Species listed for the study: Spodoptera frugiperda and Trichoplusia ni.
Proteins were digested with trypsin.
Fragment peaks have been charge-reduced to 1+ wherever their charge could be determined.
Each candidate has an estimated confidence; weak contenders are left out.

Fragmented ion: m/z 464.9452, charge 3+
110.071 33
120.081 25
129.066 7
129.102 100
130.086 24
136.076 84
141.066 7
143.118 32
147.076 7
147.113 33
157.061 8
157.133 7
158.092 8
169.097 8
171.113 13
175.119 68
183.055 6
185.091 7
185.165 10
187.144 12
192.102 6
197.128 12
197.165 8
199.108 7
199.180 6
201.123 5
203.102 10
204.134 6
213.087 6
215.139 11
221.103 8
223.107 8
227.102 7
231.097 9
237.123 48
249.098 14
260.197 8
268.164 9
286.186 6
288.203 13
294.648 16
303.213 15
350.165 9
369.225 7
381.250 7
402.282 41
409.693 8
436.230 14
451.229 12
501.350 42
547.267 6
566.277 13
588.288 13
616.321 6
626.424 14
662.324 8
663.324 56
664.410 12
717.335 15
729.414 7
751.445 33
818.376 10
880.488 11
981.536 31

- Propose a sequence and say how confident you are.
  KLGITESYVVKR - 99%

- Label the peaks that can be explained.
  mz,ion
136.076,imm(Y)
158.092,y1-NH3
175.119,y1
286.186,y2-NH3
303.213,y2
402.282,y3
501.350,y4
664.410,y5
729.414,b7
751.445,y6
880.488,y7
981.536,y8